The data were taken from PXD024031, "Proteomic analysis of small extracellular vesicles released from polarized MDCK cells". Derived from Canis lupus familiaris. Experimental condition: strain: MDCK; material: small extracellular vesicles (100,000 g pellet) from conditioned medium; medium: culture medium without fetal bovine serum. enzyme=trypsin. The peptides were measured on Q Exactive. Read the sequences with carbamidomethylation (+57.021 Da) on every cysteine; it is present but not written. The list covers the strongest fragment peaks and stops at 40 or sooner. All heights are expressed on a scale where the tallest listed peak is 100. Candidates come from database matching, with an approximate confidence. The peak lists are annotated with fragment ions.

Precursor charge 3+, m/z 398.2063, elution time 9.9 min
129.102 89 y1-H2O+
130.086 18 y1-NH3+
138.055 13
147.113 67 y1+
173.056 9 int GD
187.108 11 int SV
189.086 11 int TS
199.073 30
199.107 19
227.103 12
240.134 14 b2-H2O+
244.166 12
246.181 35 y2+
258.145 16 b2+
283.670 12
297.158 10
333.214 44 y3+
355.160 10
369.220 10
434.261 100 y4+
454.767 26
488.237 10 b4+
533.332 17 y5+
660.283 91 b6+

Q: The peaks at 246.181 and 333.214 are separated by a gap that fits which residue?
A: The separation is 87.033, consistent with serine (S) at residue mass 87.032.

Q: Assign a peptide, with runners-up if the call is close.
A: {"KETEGDVTSVK": "very high"}

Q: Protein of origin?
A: T-complex protein 1 subunit theta (CCT8, A0A8I3P949), residues 381 to 391; the same sequence is also encoded elsewhere (other genes: 6).

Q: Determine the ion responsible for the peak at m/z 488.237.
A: That peak, m/z 488.237, is b4+: the first 4 residues (KETE), charge 1+.